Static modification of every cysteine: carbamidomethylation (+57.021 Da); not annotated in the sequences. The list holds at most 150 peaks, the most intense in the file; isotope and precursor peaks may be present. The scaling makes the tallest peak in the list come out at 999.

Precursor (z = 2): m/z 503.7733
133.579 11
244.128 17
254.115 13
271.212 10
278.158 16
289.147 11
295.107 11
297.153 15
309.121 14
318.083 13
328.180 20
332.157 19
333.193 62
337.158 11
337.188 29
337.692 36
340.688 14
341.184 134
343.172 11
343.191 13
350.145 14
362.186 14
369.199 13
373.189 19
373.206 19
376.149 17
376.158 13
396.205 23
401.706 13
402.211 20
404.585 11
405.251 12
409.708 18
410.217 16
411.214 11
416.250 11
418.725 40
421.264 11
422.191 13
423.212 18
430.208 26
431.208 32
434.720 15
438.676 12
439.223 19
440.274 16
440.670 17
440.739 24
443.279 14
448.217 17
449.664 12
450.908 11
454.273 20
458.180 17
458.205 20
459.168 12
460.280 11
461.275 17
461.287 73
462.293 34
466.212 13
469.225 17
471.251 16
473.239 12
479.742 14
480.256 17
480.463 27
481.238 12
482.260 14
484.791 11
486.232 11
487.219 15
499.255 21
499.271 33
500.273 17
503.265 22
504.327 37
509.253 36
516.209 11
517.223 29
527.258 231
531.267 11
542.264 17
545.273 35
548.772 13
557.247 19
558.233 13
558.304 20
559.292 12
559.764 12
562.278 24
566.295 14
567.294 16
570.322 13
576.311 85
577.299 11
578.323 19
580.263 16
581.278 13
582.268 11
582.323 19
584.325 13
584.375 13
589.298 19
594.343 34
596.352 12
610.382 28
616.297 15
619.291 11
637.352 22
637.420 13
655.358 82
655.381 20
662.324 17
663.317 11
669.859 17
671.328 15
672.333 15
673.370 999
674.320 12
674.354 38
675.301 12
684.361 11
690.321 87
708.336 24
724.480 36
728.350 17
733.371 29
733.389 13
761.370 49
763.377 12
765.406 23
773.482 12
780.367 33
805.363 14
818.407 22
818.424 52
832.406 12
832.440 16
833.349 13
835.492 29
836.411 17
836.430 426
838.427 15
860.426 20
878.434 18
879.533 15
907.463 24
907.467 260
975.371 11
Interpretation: VAYPDKWK
Reliability: high, 99%
Molecular formula: C49H71N11O12; Monoisotopic mass: 1005.5284 Da; Error: +3.7 ppm; Backbone bonds with an ion: 7 of 7; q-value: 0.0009; Observed mass: 1005.532 Da; Stretches of unproven order: none
Explained peaks:
internal DK	244.128
y5-H2O 2+	328.180
y2	333.193
y5 2+	337.188
internal PDK	341.184
internal YPD	376.149
y6-H2O 2+	409.708
y6 2+	418.725
internal DKW	430.208
y3-H2O	443.279
y3	461.287
y3 isotope	462.293
internal PDKW	527.258
y4-H2O	558.304
y4-NH3	559.292
y4	576.311
y5-H2O	655.358
y5	673.370
b6	674.354
y6-H2O	818.424
a7	832.440
y6	836.430
b7	860.426
y7	907.467

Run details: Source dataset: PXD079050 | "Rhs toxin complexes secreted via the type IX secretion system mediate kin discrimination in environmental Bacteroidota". This sample is of Chryseobacterium nematophagum origin. Sample conditions: material: culture supernatant (secreted proteins); time: overnight culture; extract: TCA precipitation. The peptides result from digestion with trypsin. Acquisition was done on timsTOF HT.